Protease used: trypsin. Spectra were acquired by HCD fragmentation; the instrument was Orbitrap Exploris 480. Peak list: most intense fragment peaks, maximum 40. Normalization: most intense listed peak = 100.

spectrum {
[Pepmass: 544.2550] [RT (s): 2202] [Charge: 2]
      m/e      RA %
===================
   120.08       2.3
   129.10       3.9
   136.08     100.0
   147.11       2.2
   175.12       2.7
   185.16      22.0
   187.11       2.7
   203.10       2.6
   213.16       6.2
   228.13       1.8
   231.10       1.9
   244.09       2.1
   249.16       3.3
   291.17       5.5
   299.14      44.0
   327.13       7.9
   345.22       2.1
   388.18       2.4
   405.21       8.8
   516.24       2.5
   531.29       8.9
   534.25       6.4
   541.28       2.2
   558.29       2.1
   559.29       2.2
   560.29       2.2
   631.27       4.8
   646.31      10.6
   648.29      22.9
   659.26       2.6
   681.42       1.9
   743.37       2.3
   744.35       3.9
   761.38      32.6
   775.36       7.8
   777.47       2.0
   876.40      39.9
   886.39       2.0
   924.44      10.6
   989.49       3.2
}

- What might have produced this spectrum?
  #1 YYINENGSK, almost certain, 99%

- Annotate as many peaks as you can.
  y(1)-H2O 129.10, immonium Y 136.08, y(1) 147.11, int IN 228.13, int NE 244.09, y(3) 291.17, a(2) 299.14, b(2) 327.13, y(4)-NH3 388.18, y(4) 405.21, y(5)-H2O 516.24, y(5) 534.25, y(6)-NH3 631.27, y(6) 648.29, y(7)-H2O 743.37, y(7)-NH3 744.35, y(7) 761.38, y(8) 924.44

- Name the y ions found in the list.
  y1, y3, y4, y5, y6, y7 and y8.